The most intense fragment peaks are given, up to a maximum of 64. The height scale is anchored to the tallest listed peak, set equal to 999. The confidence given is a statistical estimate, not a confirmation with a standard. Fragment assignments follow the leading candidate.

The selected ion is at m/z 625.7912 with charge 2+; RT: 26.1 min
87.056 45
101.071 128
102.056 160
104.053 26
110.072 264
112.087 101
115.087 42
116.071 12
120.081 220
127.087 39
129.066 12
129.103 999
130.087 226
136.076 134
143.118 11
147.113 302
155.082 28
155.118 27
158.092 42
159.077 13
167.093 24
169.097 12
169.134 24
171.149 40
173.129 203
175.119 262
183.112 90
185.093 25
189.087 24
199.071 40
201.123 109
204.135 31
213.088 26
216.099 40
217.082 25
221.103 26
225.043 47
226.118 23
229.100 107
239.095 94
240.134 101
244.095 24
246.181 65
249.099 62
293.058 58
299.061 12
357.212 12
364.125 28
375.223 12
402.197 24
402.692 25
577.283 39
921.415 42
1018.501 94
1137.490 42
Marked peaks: y2 +KV at 246.181 | y3 +E at 375.223 | y5 +SD at 577.283 | y8 +TNE at 921.415 | y10 +SE at 1137.490 | b2 +LS at 201.123 | y3-18 at 357.212 | b2-18 at 183.112 | a2 at 173.129 | immonium N at 87.056 | immonium E at 102.056
Ranked matches:
1. LSETNESDEKV (confidence 0.90)
Formula: C50H83N13O24
Theoretical neutral mass: 1249.5674 Da
Error: +0.4 ppm
Share of listed intensity explained: 17%
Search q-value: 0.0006
Precursor neutral mass: 1249.568 Da
Stretches of unproven order: T4-E6, S7-D8, K10-V11

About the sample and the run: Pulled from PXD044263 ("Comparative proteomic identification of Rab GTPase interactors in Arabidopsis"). The origin of the sample is Arabidopsis thaliana. Conditions of this sample: strain: Col-0; material: roots; treatment: naphthyl acetic acid; dose: 5 µM; time: 3 days after treatment (17 days growth); medium: 0.3x Murashige and Skoog, 1% sucrose, liquid; extract: anti-GFP co-immunoprecipitation of crosslinked microsomes. Protease used: trypsin. Data were collected on Q Exactive.